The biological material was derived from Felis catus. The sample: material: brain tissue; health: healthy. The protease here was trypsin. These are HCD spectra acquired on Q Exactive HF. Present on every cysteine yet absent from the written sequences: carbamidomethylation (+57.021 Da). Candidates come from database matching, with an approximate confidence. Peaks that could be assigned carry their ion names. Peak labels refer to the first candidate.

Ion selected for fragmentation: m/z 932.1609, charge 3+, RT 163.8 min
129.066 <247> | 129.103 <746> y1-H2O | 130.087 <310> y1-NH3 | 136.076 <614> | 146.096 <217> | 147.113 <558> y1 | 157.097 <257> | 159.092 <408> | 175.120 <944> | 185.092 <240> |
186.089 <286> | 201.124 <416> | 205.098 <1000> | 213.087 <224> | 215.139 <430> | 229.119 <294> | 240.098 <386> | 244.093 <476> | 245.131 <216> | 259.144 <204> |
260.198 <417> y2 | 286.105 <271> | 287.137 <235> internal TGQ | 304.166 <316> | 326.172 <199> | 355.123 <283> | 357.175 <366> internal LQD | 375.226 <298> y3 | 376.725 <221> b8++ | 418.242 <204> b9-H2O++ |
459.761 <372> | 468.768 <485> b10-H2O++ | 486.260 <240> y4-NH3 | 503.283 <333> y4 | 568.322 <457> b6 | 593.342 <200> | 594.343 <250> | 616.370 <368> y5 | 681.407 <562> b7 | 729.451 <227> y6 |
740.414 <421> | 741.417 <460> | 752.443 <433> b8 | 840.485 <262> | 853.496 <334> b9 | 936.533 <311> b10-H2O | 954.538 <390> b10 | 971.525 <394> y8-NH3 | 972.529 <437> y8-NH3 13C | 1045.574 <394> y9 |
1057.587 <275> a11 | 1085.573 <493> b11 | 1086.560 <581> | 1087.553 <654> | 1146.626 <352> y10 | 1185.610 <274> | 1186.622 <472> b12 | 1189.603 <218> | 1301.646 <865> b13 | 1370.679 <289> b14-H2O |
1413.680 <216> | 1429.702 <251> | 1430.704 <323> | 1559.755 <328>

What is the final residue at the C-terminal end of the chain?
Lysine, i.e. K.

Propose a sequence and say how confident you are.
RGPTGVIATTMTDSFLTGQMLLQDLK
Confidence: 0.99

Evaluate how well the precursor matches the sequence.
Calc. m/z 932.1541, error +7.3 ppm.

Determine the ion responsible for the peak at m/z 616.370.
m/z 616.370 is labelled y5, which refers to the last 5 residues (LQDLK), charge 1+.